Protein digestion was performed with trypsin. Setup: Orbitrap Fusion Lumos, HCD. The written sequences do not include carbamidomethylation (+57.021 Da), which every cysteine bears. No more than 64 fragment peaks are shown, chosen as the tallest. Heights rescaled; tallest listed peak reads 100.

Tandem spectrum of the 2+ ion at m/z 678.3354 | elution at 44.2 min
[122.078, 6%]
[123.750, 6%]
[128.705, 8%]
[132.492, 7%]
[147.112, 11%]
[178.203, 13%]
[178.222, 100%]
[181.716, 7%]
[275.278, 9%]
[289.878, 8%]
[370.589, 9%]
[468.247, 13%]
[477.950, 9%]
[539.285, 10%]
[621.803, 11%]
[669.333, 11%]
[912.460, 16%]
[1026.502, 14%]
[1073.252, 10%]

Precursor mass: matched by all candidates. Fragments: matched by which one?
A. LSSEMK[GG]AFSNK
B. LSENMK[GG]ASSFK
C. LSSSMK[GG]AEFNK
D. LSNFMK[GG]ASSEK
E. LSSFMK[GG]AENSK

LSENMK[GG]ASSFK, listed as B. A count of matched b and y ions gives 2 for A, 6 for B, 2 for C, 2 for D and 2 for E.

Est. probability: 99%
Peaks accounted for:
ion	m/z
y1	147.112
y4	468.247
y5	539.285
y7	912.460
y8	1026.502
y10²⁺	621.803
prec-H2O²⁺	669.333